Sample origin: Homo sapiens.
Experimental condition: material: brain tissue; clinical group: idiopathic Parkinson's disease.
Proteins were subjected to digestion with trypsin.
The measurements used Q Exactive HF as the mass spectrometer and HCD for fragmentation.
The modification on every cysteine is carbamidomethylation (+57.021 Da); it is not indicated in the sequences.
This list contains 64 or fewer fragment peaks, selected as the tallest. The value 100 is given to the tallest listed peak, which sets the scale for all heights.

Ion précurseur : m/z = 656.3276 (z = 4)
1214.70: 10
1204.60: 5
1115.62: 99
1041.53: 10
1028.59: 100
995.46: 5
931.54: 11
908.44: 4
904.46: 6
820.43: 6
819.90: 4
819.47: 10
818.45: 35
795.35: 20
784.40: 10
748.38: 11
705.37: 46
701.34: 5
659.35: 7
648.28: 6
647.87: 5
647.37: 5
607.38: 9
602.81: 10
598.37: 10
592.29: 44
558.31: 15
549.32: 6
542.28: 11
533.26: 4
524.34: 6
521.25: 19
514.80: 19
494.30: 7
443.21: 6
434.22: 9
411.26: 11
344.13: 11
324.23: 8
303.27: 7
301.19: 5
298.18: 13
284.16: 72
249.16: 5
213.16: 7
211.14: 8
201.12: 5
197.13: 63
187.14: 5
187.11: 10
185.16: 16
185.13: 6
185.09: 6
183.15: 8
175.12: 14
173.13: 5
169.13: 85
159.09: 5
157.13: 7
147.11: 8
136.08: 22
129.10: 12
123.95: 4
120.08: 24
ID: LAEEVPMDVASYLYTGDSHQLKR
Conf.: 90%
Runners-up: -
Elemental formula: C115H180N30O38S
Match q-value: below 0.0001
Order taken from the database: L1-A2, P6-V9, S11-Y12, T15-K22
Annotated peaks:
1214.70: 10 "none"
1204.60: 5 "y10"
1115.62: 99 "none"
1041.53: 10 "y9"
1028.59: 100 "none"
995.46: 5 "none"
931.54: 11 "none"
908.44: 4 "none"
904.46: 6 "none"
820.43: 6 "none"
819.90: 4 "y14++"
819.47: 10 "none"
818.45: 35 "none"
795.35: 20 "none"
784.40: 10 "y13++"
748.38: 11 "none"
705.37: 46 "none"
701.34: 5 "none"
659.35: 7 "y11++"
648.28: 6 "none"
647.87: 5 "none"
647.37: 5 "none"
607.38: 9 "none"
602.81: 10 "y10++"
598.37: 10 "none"
592.29: 44 "none"
558.31: 15 "none"
549.32: 6 "none"
542.28: 11 "b5"
533.26: 4 "none"
524.34: 6 "none"
521.25: 19 "none"
514.80: 19 "none"
494.30: 7 "none"
443.21: 6 "b4"
434.22: 9 "none"
411.26: 11 "none"
344.13: 11 "none"
324.23: 8 "none"
303.27: 7 "none"
301.19: 5 "none"
298.18: 13 "none"
284.16: 72 "none"
249.16: 5 "none"
213.16: 7 "none"
211.14: 8 "none"
201.12: 5 "none"
197.13: 63 "none"
187.14: 5 "none"
187.11: 10 "none"
185.16: 16 "none"
185.13: 6 "b2"
185.09: 6 "none"
183.15: 8 "none"
175.12: 14 "y1"
173.13: 5 "none"
169.13: 85 "none"
159.09: 5 "none"
157.13: 7 "a2"
147.11: 8 "none"
136.08: 22 "imm. Y"
129.10: 12 "none"
123.95: 4 "none"
120.08: 24 "none"